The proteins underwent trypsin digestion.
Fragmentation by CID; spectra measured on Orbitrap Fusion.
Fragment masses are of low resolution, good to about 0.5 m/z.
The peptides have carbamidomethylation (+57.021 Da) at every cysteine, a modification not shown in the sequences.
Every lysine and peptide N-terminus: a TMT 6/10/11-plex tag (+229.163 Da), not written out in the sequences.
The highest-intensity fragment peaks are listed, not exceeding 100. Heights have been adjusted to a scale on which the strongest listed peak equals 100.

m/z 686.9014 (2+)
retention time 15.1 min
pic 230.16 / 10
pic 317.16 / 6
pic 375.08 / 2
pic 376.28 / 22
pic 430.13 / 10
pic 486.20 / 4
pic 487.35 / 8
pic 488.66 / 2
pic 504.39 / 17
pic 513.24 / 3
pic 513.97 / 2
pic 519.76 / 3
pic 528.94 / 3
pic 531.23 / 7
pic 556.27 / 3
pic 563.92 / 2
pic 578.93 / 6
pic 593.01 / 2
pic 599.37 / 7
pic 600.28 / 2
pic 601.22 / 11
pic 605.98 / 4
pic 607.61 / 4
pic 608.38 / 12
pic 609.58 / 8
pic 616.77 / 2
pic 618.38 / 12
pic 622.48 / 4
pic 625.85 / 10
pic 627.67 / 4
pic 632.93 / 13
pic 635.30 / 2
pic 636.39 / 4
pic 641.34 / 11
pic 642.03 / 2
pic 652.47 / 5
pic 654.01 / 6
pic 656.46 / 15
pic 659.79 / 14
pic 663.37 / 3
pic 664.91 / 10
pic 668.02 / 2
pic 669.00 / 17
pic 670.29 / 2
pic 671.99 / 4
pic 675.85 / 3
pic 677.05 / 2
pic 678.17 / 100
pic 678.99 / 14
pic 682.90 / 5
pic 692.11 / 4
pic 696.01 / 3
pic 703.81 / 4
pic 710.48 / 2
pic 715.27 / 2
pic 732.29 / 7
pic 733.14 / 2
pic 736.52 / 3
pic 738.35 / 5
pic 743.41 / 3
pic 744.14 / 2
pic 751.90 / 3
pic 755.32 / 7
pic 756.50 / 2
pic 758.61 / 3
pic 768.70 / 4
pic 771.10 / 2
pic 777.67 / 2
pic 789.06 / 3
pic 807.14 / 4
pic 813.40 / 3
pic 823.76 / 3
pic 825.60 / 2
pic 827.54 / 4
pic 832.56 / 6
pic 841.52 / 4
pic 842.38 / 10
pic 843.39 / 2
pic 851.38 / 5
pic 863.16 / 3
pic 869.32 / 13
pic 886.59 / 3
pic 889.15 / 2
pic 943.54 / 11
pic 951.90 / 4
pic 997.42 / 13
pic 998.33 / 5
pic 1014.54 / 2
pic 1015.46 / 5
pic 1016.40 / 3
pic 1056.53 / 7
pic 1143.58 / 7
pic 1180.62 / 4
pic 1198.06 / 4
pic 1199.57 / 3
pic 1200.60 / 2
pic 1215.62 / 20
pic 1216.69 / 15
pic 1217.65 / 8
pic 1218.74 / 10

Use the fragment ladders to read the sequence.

The precursor has m/z 686.9014 and charge 2+, which gives a neutral mass of 1371.788 Da.

With water plus a proton (19.018) as the starting point, the y ladder from the C-terminus reads:
y1 376.28: +357.26 = K(+229.16)
y2 504.39: +128.11 = Q
y3 641.34: +136.95 = H
y4 755.32: +113.98 = N
y5 842.38: +87.06 = S
y6 943.54: +101.16 = T
y7 1056.53: +112.99 = L/I
Mass difference, last y ion to MH+: 316.27 = S with the terminal +229.16

The b ladder begins at 1.007 (a proton) and is read from the N-terminus:
b1 317.16: +316.15 = S with the terminal +229.16
b2 430.13: +112.97 = L/I
b3 531.23: +101.10 = T
b4 618.38: +87.15 = S
b5 732.29: +113.91 = N
b6 869.32: +137.03 = H
b7 997.42: +128.10 = Q
What remains between the final b ion and the whole peptide (MH+, less water)? 357.36 = K(+229.16)

Calculated mass 1371.788 Da; matched peptide SLTSNHQK. Telling L from I takes more than these masses.

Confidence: 99%
Ion assignments:
317.16: b1
376.28: y1
430.13: b2
504.39: y2
513.24: b3-H2O
531.23: b3
618.38: b4
641.34: y3
678.17: precursor-H2O²⁺
715.27: b5-NH3
732.29: b5
733.14: b5 isotope
738.35: y4-NH3
755.32: y4
756.50: y4 isotope
842.38: y5
843.39: y5 isotope
851.38: b6-H2O
869.32: b6
943.54: y6
997.42: b7
998.33: b7 isotope
1056.53: y7